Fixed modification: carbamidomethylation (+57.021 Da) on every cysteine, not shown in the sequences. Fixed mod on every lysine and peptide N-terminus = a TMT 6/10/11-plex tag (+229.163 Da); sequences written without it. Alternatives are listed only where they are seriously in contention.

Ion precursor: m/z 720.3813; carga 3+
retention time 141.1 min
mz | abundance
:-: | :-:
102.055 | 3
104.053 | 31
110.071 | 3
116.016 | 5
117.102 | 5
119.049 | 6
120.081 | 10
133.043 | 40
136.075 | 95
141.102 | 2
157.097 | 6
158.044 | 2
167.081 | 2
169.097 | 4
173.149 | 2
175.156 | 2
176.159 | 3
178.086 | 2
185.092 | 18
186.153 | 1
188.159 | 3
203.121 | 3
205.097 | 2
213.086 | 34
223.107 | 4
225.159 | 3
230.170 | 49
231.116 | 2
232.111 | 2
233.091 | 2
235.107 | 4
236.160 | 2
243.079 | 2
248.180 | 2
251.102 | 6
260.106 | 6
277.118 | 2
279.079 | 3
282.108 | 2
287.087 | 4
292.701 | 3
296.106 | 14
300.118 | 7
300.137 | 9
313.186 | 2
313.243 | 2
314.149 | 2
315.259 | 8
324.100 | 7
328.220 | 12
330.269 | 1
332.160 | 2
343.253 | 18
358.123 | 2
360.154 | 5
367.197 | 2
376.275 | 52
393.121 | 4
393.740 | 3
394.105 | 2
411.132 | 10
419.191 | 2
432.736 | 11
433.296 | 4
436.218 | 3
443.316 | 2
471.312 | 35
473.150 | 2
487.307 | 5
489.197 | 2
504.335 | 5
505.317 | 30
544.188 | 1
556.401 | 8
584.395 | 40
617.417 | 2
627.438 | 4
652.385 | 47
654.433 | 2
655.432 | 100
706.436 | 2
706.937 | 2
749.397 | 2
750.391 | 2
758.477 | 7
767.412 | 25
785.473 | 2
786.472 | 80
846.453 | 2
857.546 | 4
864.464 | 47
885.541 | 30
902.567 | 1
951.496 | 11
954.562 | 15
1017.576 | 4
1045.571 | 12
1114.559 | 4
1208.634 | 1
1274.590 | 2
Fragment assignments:
102.055 E immonium
104.053 M immonium
120.081 F immonium
133.043 C(cam) immonium
136.075 Y immonium
157.097 internal SP-CO
167.081 internal SP-H2O
185.092 internal SP
203.121 internal MV-CO
213.086 internal PD
223.107 internal YS-CO
230.170 intact tag
231.116 internal MV
232.111 internal VC-CO
233.091 internal YS-H2O
251.102 internal YS
260.106 internal VC
277.118 internal FE
282.108 internal SPD-H2O
296.106 internal CY-CO
300.118 internal SPD
313.186 internal QLA
315.259 a(1)+
324.100 internal CY
343.253 b(1)+
360.154 internal PDF
376.275 y(1)+
393.121 internal CYS-H2O
411.132 internal CYS
432.736 y(5)++
443.316 a(2)+
471.312 b(2)+
487.307 y(2)-H2O+
489.197 internal PDFE
505.317 y(2)+
556.401 a(3)+
584.395 b(3)+
627.438 a(4)+
652.385 y(3)+
655.432 b(4)+
749.397 y(4)-H2O+
750.391 y(4)-NH3+
758.477 a(5)+
767.412 y(4)+
786.472 b(5)+
846.453 y(5)-H2O+
857.546 a(6)+
864.464 y(5)+
885.541 b(6)+
951.496 y(6)+
1017.576 a(7)+
1045.571 b(7)+
1114.559 y(7)+
1208.634 b(8)+
1274.590 y(8)+
First choice: IQLAMVCYSPDFEK (confident, 99%)
Modifications: only the fixed ones; Explained intensity: 87%; Cleavages seen: 13 of 13; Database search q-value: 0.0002; Protein match: Glutathione S-transferase Mu 2 (Gstm2, P15626); Protein's organism: Mus musculus; Neutral mass: 2158.122 Da; Order not fixed by the main ion series: none

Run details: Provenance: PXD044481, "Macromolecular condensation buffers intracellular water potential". Sampled organism(s): Mus musculus. Experimental condition: material: primary lung fibroblasts; tmt channels: control, hypoosmotic, hyperosmotic, low temperature, high temperature (duplicates) mixed in one run. Protein digestion was performed with trypsin. Instrument: Q Exactive, HCD.